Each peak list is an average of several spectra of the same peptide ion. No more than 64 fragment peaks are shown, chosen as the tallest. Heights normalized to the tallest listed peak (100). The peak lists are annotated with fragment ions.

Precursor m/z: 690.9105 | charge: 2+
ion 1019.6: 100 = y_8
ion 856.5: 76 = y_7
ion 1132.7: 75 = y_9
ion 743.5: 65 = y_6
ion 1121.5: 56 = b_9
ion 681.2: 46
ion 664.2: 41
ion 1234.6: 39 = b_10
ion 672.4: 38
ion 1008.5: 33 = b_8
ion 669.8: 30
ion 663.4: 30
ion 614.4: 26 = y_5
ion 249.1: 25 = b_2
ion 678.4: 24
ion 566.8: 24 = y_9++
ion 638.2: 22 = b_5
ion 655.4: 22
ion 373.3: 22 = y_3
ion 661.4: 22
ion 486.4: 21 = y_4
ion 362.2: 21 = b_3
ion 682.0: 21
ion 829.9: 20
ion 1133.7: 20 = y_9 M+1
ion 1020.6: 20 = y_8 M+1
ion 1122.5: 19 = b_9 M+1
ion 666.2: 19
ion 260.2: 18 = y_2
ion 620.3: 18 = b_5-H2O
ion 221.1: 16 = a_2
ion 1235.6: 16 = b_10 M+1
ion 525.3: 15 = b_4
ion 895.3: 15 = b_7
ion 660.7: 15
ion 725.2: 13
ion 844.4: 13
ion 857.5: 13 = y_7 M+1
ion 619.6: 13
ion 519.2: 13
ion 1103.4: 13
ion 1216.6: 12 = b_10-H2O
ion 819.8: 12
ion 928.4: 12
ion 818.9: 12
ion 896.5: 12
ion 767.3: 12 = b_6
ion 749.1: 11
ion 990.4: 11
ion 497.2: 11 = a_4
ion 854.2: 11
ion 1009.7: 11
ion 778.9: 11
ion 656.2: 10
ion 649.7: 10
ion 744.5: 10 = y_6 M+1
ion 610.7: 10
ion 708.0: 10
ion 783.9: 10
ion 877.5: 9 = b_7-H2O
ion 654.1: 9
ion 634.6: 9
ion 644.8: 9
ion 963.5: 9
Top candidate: TFLYLEQIILK - 0.99
Molecular formula: C68H109N13O17 | Explained intensity: 59% | Cleavages seen: 9 of 10

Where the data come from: The biological material was derived from Schizosaccharomyces pombe. The experiment used CID for fragmentation. Fragment masses are of low resolution, good to about 0.5 m/z.